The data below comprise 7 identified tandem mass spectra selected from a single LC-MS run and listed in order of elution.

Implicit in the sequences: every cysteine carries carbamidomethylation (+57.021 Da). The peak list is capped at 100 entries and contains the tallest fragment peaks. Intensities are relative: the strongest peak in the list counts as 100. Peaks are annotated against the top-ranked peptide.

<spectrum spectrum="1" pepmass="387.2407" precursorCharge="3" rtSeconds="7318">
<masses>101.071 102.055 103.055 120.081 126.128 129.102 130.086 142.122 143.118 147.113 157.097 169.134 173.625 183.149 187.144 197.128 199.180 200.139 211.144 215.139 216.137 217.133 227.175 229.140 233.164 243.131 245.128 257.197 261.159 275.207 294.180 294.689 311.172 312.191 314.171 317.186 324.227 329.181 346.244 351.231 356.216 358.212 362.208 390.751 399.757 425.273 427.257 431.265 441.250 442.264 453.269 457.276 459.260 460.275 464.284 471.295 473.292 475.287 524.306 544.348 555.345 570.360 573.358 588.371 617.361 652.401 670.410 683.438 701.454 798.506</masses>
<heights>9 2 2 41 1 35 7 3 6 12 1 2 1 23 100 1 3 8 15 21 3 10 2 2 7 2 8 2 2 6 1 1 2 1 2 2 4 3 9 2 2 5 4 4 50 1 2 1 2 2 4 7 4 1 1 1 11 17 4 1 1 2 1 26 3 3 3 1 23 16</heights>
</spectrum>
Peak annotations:
- y1 +K, 147.113
- y2 +K, 275.207
- y3 +A, 346.244
- y3++, 173.625
- y4 +E, 475.287
- y5 +I, 588.371
- y5++, 294.689
- y6 +L, 701.454
- y6++, 351.231
- y7 +P, 798.506
- y7++, 399.757
- y8++ +F, 473.292
- b2 +TL, 215.139
- b3 +F, 362.208
- b4 +P, 459.260
- y1-H2O, 129.102
- y1-NH3, 130.086
- y2-H2O, 257.197
- y4-H2O, 457.276
- y4-H2O++, 229.140
- y5-H2O, 570.360
- y6-H2O, 683.438
- y7-H2O++, 390.751
- y8-H2O++, 464.284
- b2-H2O, 197.128
- b4-H2O, 441.250
- a2, 187.144
- a4, 431.265
- int PL-CO, 183.149
- int LI-CO, 199.180
- int AK, 200.139
- int PL, 211.144
- int FP-CO, 217.133
- int LI, 227.175
- int LF-CO, 233.164
- int FP, 245.128
- int LF, 261.159
- int EAK-H2O, 311.172
- int IEA, 314.171
- int PLI, 324.227
- int EAK, 329.181
- int LIE, 356.216
- int LFP, 358.212
- int LIEA, 427.257
- int IEAK, 442.264
- int PLIE, 453.269
- int LFPL, 471.295
- int PLIEA, 524.306
- int PLIEAK, 652.401
- imm E, 102.055
- imm F, 120.081
Peptide candidates:
1. TLFPLIEAKK: almost certain, 99%
Modifications: none
Order not shown by the fragments: T1-L2

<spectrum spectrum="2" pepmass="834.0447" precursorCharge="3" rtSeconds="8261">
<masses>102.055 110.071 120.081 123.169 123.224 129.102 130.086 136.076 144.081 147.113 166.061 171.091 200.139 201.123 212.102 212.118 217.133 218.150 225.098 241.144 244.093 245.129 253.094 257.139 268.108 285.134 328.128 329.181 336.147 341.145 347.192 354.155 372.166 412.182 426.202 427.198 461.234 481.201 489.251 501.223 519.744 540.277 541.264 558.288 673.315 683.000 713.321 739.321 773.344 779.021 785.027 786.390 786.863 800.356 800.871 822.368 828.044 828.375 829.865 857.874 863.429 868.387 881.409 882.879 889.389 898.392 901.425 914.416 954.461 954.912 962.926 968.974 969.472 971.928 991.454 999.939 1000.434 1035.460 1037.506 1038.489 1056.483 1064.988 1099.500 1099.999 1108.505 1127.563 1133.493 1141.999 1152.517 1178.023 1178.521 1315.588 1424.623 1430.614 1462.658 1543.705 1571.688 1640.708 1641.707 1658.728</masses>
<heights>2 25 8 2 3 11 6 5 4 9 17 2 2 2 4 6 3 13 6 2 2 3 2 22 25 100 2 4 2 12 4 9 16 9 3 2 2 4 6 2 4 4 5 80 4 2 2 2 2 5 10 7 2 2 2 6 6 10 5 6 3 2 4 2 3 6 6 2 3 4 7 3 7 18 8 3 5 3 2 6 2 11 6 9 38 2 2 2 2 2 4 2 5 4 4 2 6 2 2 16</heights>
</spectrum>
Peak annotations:
- y1 +K, 147.113
- y2 +A, 218.150
- y3 +E, 347.192
- y4 +N, 461.234
- y5 +P, 558.288
- y6 +D, 673.315
- y7 +L, 786.390
- y8 +D, 901.425
- y9 +H, 1038.489
- y9++, 519.744
- y17++, 991.454
- y18++ +F, 1064.988
- y19++ +S, 1108.505
- y20+++ +H, 785.027
- b2 +FH, 285.134
- b3 +S, 372.166
- b6 +FGY, 739.321
- b10, 1152.517
- b12 +FY, 1462.658
- b13++ +H, 800.356
- b14++ +D, 857.874
- b15++ +L, 914.416
- b16++ +D, 971.928
- b19++ +PNE, 1141.999
- y1-H2O, 129.102
- y1-NH3, 130.086
- y2-H2O, 200.139
- y2-NH3, 201.123
- y3-H2O, 329.181
- y5-H2O, 540.277
- y5-NH3, 541.264
- y18-NH3++, 1056.483
- y19-H2O++, 1099.500
- y19-NH3++, 1099.999
- b3-H2O, 354.155
- b4-H2O, 501.223
- b19-NH3++, 1133.493
- a2, 257.139
- parent-H2O+++, 828.044
- parent-NH3+++, 828.375
- int PN, 212.102
- int HS, 225.098
- int NE, 244.093
- int HD, 253.094
- int PNE, 341.145
- int PNEA, 412.182
- int HDLD, 481.201
- imm E, 102.055
- imm H, 110.071
- imm F, 120.081
- imm Y, 136.076
Peptide candidates:
1. FHSFGYAARDFYHDLDPNEAK: almost certain, 99%
Modifications: none
Order not shown by the fragments: G5-Y6, A7-D10, F11-Y12

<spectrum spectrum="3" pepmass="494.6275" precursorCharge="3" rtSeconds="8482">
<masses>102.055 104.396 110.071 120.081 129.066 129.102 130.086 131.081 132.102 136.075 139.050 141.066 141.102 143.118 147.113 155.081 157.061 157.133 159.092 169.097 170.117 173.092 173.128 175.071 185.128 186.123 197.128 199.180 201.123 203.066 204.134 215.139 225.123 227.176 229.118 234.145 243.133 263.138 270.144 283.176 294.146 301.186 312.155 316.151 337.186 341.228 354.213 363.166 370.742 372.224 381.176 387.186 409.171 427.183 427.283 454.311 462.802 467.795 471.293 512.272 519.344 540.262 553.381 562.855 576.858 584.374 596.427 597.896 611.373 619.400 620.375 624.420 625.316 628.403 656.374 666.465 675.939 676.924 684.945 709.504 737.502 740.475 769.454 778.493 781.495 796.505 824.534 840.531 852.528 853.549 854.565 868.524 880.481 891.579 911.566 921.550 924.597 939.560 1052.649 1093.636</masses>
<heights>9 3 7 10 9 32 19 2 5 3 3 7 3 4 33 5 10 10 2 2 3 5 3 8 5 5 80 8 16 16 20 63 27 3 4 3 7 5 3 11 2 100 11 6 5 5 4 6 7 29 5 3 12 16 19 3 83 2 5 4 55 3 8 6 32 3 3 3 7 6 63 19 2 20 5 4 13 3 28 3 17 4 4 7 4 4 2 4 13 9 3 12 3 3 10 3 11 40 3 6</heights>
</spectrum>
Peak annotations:
- y1 +K, 147.113
- y2 +G, 204.134
- y3 +P, 301.186
- y4 +A, 372.224
- y5 +V, 471.293
- y6 +I, 584.374
- y7 +R, 740.475
- y7++, 370.742
- y8++ +L, 427.283
- y9 +A, 924.597
- y9++, 462.802
- y10++ +I, 519.344
- y11++ +D, 576.858
- y12++ +S, 620.375
- b2 +EL, 243.133
- y1-H2O, 129.102
- y1-NH3, 130.086
- y2-H2O, 186.123
- y3-H2O, 283.176
- y4-H2O, 354.213
- y12-H2O++, 611.373
- b2-H2O, 225.123
- b3-H2O, 312.155
- b4-H2O, 427.183
- b5-H2O, 540.262
- b8-H2O, 880.481
- a1, 102.055
- a2, 215.139
- int AP-CO, 141.102
- int PG, 155.081
- int IA-CO, 157.133
- int AP, 169.097
- int LS-CO, 173.128
- int SD-CO, 175.071
- int IA, 185.128
- int LS, 201.123
- int SD, 203.066
- int DI, 229.118
- int LSD, 316.151
- int ALR, 341.228
- int SDIA, 387.186
- int IALR, 454.311
Peptide candidates:
1. ELSDIALRIVAPGK: almost certain, 99%
Modifications: none
Order not shown by the fragments: E1-L2

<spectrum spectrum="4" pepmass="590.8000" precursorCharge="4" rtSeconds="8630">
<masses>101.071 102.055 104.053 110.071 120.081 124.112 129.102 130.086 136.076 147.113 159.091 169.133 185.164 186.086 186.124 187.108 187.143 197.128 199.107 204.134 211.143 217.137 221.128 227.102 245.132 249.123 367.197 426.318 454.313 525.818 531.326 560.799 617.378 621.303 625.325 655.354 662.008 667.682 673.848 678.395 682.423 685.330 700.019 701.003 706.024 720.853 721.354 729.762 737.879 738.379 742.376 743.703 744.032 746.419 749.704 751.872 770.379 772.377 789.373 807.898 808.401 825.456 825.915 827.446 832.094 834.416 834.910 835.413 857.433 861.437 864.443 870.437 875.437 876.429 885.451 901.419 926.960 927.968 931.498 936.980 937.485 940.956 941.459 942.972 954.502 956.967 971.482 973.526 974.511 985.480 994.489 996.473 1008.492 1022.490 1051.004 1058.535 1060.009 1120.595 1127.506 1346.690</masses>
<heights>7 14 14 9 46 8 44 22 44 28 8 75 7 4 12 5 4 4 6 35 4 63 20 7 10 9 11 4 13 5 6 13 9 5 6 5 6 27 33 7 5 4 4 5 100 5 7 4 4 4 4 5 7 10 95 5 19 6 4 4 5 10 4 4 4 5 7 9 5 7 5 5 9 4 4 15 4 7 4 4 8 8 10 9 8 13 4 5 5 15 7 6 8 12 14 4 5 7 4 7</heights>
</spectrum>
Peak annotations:
- y1 +K, 147.113
- y2 +G, 204.134
- y3 +Y, 367.197
- y8, 973.526
- y9 +F, 1120.595
- y9++, 560.799
- y10++ +E, 625.325
- y11 +P, 1346.690
- y11++, 673.848
- y16+++, 667.682
- y17++ +D, 1058.535
- y17+++, 706.024
- y18+++ +M, 749.704
- b2 +IM, 245.132
- b6, 772.377
- y1-H2O, 129.102
- y1-NH3, 130.086
- y2-H2O, 186.124
- y2-NH3, 187.108
- y4-NH3++, 249.123
- y14-NH3++, 864.443
- b11-H2O++, 685.330
- a2, 217.137
- int EP-CO, 199.107
- int EP, 227.102
- imm Q, 101.071
- imm E, 102.055
- imm M, 104.053
- imm F, 120.081
- imm Y, 136.076
Peptide candidates:
1. IMDQQRLEPEFFRVGFYGK: almost certain, 99%
Modifications: none
Order not shown by the fragments: Q4-R6, L7-E8, F12-F16

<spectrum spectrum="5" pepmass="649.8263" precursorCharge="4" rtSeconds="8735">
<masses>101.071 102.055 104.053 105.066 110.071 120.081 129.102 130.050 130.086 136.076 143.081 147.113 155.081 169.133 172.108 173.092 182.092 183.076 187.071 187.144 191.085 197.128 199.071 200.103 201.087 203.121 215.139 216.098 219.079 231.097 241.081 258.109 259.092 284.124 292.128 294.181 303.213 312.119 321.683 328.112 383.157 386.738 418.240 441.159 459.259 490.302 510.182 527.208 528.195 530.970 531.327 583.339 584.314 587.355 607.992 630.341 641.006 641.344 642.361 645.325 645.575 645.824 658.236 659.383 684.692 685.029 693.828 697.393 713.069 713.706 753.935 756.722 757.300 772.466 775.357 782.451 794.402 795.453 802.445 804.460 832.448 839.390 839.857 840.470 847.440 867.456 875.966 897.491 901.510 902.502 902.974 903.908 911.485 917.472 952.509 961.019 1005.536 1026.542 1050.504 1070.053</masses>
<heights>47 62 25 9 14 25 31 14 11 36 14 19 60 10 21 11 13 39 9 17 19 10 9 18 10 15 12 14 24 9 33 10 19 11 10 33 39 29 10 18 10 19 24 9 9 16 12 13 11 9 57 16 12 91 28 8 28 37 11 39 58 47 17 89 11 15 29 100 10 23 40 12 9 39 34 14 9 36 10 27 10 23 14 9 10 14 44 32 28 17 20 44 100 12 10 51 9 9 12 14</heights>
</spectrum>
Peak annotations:
- y1 +K, 147.113
- y2 +R, 303.213
- y3 +D, 418.240
- y4 +I, 531.327
- y5 +Q, 659.383
- y6 +L, 772.466
- y6++, 386.738
- y7 +E, 901.510
- y13++, 832.448
- y14++ +S, 875.966
- y14+++, 584.314
- y15++ +A, 911.485
- y15+++, 607.992
- y16++ +V, 961.019
- y17++ +M, 1026.542
- y17+++, 684.692
- y18++ +S, 1070.053
- y18+++, 713.706
- y19+++ +E, 756.722
- b2 +QA, 200.103
- y1-H2O, 129.102
- y1-NH3, 130.086
- y5-NH3, 642.361
- y5-NH3++, 321.683
- y14-NH3++, 867.456
- y15-NH3++, 902.974
- y16-NH3++, 952.509
- b2-H2O, 182.092
- b2-NH3, 183.076
- b3-NH3, 312.119
- b4-NH3, 441.159
- b5-H2O, 527.208
- b5-NH3, 528.195
- b13-H2O++, 693.828
- b14-H2O++, 775.357
- b15-H2O++, 839.390
- b16-H2O++, 903.908
- a1, 101.071
- a2, 172.108
- parent-H2O++++, 645.325
- parent-NH3++++, 645.575
- int AE-CO, 173.092
- int SM-CO, 191.085
- int AE, 201.087
- int SM, 219.079
- int EE-CO, 231.097
- int EE-H2O, 241.081
- int QE, 258.109
- int EE, 259.092
- int YQ, 292.128
- imm E, 102.055
- imm M, 104.053
- imm Y, 136.076
- parent-NH3++++ isotope, 645.824
- y17+++ isotope, 685.029
Peptide candidates:
1. QAEESMVASMRLAYQELQIDRK: almost certain, 99%
Modifications: none
Order not shown by the fragments: Q1-A2, M10-Q15
Another precursor seems to contribute: VPRVSLERLDLDLTADSQPPVFK (4+, m/z 649.61): b2 197.128, y2 294.181, y4 490.302, y5 587.355, y7 802.445, y8 917.472

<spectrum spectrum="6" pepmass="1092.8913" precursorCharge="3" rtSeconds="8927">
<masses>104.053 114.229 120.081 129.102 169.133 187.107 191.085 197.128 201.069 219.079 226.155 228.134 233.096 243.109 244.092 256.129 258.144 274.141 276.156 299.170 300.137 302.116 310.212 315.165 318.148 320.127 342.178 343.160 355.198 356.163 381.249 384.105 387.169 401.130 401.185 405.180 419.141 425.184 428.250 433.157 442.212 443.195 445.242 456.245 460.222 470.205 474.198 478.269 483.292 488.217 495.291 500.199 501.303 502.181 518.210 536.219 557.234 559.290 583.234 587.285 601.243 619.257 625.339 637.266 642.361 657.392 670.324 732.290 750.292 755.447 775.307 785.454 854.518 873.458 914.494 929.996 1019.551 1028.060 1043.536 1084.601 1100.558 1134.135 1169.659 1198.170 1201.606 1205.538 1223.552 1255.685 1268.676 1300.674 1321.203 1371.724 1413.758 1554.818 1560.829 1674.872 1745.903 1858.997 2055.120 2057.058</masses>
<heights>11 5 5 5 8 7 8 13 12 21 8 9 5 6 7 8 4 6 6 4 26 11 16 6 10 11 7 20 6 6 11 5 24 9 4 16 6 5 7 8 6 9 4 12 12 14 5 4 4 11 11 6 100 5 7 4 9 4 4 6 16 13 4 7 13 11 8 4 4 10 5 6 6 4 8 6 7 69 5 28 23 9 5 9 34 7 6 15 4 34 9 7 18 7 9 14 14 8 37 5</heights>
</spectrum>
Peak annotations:
- y2 +EK, 276.156
- y4 +PK, 501.303
- y6 +GV, 657.392
- y7 +Q, 785.454
- y8 +E, 914.494
- y9 +E, 1043.536
- y10 +G, 1100.558
- y11 +T, 1201.606
- y12 +V, 1300.674
- y13 +I, 1413.758
- y14 +F, 1560.829
- y15 +N, 1674.872
- y16 +A, 1745.903
- y16++, 873.458
- y17 +L, 1858.997
- y17++, 929.996
- y19 +PV, 2055.120
- y19++, 1028.060
- y20++ +I, 1084.601
- y21++ +V, 1134.135
- y22++ +A, 1169.659
- y23++ +G, 1198.170
- b2 +MS, 219.079
- b3 +V, 318.148
- b4 +S, 405.180
- b5 +M, 536.219
- b6 +T, 637.266
- y1-H2O, 129.102
- y2-H2O, 258.144
- y4-H2O, 483.292
- y19-NH3++, 1019.551
- b2-H2O, 201.069
- b3-H2O, 300.137
- b4-H2O, 387.169
- b5-H2O, 518.210
- b6-H2O, 619.257
- b7-H2O, 750.292
- b12-NH3, 1205.538
- a2, 191.085
- int PV-CO, 169.133
- int SV, 187.107
- int PV, 197.128
- int PK, 226.155
- int GAV, 228.134
- int MT, 233.096
- int NGA, 243.109
- int SVS-H2O, 256.129
- int SVS, 274.141
- int LAN, 299.170
- int SMT-H2O, 302.116
- int VIP, 310.212
- int SMT, 320.127
- int NGAV, 342.178
- int PKE, 355.198
- int AVIP, 381.249
- int PVLAN, 495.291
- int PVLANF, 642.361
- imm M, 104.053
- imm F, 120.081
Peptide candidates:
1. MSVSMTMNGAVIPVLANFIVTGEEQGVPKEK: almost certain, 99%
Modifications: none
Order not shown by the fragments: M1-S2, M7-N8, P13-V14, G26-V27, P28-K29, E30-K31

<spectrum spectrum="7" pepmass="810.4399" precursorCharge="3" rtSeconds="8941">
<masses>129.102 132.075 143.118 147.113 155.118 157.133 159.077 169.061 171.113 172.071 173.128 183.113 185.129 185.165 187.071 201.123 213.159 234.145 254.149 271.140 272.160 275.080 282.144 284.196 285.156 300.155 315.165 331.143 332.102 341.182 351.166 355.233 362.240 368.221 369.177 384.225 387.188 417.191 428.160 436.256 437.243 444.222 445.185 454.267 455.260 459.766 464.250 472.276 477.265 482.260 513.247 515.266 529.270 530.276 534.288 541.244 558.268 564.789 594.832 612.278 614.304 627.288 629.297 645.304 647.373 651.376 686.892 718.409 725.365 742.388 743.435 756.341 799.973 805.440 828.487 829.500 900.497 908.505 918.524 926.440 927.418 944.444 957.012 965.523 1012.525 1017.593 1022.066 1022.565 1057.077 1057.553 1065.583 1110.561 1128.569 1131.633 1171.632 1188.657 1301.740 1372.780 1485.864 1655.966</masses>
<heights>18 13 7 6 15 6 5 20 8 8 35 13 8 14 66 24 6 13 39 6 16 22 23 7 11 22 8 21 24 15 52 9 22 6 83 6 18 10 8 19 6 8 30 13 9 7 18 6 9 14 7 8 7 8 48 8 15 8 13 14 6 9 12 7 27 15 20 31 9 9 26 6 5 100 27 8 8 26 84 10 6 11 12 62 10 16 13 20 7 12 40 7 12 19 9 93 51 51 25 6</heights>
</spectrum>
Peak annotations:
- y1 +K, 147.113
- y2 +S, 234.145
- y3 +K, 362.240
- y4 +D, 477.265
- y5 +G, 534.288
- y6 +L, 647.373
- y7 +A, 718.409
- y8 +S, 805.440
- y9 +I, 918.524
- y9++, 459.766
- y10 +V, 1017.593
- y11 +N, 1131.633
- y12 +G, 1188.657
- y12++, 594.832
- y13 +L, 1301.740
- y13++, 651.376
- y14 +A, 1372.780
- y14++, 686.892
- y15 +L, 1485.864
- y15++, 743.435
- y16++ +L, 799.973
- y17 +G, 1655.966
- y17++, 828.487
- y18++ +C, 908.505
- y19++ +N, 965.523
- y20++ +I, 1022.066
- y21++ +S, 1065.583
- b2 +EG, 187.071
- b3 +I, 300.155
- b4 +S, 387.188
- b9, 944.444
- b11 +LA, 1128.569
- y1-H2O, 129.102
- y12-NH3, 1171.632
- y19-NH3++, 957.012
- y21-NH3++, 1057.077
- b2-H2O, 169.061
- b3-H2O, 282.144
- b4-H2O, 369.177
- b5-H2O, 482.260
- b7-H2O, 756.341
- b9-H2O, 926.440
- b9-NH3, 927.418
- b11-H2O, 1110.561
- a2, 159.077
- a3, 272.160
- int GI-CO, 143.118
- int LA-CO, 157.133
- int GI, 171.113
- int GN, 172.071
- int IS-CO, 173.128
- int IS-H2O, 183.113
- int LA, 185.129
- int VI-CO, 185.165
- int IS, 201.123
- int VI, 213.159
- int GNV, 271.140
- int NC, 275.080
- int GLL, 284.196
- int LGN, 285.156
- int SIN, 315.165
- int CGL, 331.143
- int NCG, 332.102
- int GLLA, 355.233
- int LGNV, 384.225
- int INCG, 445.185
- y20++ isotope, 1022.565
Peptide candidates:
1. EGISINCGLLALGNVISALGDKSK: almost certain, 99%
Modifications: only the fixed ones
Order not shown by the fragments: E1-G2

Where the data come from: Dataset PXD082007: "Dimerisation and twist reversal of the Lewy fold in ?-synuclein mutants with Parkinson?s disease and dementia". Organism: Homo sapiens. Sample conditions: material: brain; extract: sarkosyl-insoluble fraction; method: label-free LC-MS/MS, Q Exactive Plus. Protein digestion was performed with trypsin. Note that fragmentation was by HCD.